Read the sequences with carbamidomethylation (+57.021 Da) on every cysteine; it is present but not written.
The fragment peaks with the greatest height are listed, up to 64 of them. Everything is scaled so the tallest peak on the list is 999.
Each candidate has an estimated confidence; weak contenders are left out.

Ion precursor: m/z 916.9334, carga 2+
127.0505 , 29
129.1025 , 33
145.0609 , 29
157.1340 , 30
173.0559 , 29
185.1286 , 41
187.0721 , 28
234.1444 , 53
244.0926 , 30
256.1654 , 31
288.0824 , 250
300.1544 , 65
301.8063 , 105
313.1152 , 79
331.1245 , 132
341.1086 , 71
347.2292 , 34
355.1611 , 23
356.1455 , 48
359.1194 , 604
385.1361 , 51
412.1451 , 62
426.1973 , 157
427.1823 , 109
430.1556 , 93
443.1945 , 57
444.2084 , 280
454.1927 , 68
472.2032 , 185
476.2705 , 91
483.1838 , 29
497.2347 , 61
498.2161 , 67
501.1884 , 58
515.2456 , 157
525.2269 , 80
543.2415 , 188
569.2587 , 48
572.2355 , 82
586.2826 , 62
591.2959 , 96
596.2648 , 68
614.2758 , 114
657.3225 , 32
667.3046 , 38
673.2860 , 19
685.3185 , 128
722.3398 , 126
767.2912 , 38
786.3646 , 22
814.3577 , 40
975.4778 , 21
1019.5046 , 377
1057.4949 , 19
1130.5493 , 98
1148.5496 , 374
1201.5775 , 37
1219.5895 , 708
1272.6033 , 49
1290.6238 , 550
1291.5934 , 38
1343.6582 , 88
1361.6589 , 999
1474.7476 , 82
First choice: N(+0.98)GDAIAAAETPVMDELSK [99%]
Calculated mass: 1831.8510 Da; Share of listed intensity explained: 85%; Bonds covered: 13 of 17; From protein: 2,3-bisphosphoglycerate-independent phosphoglycerate mutase (SMACR_03693, A0A8S9A4J1); Species: Sordaria macrospora; Measured neutral mass: 1831.852 Da; Residues the ladder does not order: N1-G2, T10-V12, S17-K18
Interpreted peaks:
1361.6589,y13
1219.5895,y11
359.1194,b4
1290.6238,y12
1019.5046,y9
1148.5496,y10
444.2084,a5
288.0824,b3
543.2415,b6
472.2032,b5
515.2456,a6
331.1245,a4
685.3185,b8
722.3398,y6
614.2758,b7
1130.5493,y10-H2O
591.2959,y5
476.2705,y4
1343.6582,y13-H2O
1474.7476,y14
572.2355,internal-PVMDE
525.2269,b6-H2O
341.1086,b4-H2O
596.2648,b7-H2O
454.1927,b5-H2O
300.1544,internal-DAI
586.2826,a7
443.1945,internal-PVMD
234.1444,y2
1272.6033,y12-H2O
185.1286,internal-AI
814.3577,b9
667.3046,b8-H2O
1201.5775,y11-H2O
347.2292,y3
129.1025,y1-H2O
657.3225,a8
256.1654,internal-AIA
244.0926,internal-GDA
157.1340,internal-AI-CO
145.0609,a2
173.0559,b2
187.0721,internal-DA
786.3646,a9

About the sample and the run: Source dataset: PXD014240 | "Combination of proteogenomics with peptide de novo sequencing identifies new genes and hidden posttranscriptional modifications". This one is from Sordaria macrospora. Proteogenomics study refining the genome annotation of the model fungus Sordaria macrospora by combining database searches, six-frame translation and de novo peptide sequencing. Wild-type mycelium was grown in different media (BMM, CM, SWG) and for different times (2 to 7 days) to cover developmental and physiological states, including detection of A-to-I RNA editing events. The sample: strain: R19027 (wild type); genotype: wild type; genome: PRJNA391581; material: mycelium; time: 7 days; medium: BMM liquid medium; method: trypsin digestion, pH 8. Digestion of the proteins employed trypsin.